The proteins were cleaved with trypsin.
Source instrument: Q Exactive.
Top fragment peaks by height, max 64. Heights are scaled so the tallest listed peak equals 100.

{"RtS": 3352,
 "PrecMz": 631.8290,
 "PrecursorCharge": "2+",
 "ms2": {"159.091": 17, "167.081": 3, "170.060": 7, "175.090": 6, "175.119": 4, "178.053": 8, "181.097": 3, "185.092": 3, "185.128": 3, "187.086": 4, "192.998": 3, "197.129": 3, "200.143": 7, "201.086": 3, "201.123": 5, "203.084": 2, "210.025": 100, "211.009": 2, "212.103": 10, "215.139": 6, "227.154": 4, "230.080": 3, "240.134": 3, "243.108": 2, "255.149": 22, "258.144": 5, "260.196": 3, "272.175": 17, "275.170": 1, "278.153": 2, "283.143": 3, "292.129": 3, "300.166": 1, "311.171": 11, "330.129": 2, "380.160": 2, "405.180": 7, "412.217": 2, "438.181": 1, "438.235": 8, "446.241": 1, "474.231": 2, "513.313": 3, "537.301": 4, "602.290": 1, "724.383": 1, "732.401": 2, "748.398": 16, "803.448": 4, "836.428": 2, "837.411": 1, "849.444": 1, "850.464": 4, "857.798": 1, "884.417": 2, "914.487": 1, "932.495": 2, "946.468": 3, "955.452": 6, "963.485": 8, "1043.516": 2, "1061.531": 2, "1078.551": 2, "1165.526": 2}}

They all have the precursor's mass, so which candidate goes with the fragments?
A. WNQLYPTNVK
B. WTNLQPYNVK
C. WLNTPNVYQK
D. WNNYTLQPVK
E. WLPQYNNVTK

C (WLNTPNVYQK).

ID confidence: 0.99
Ion assignments: 272.175 is a2 | 159.091 is imm W | 748.398 is y6 | 311.171 is int PNV | 438.235 is y3 | 963.485 is y8 | 258.144 is y2-NH3 | 537.301 is y4 | 474.231 is int PNVY | 412.217 is int TPNV | 275.170 is y2 | 849.444 is y7 | 602.290 is int PNVYQ | 300.166 is b2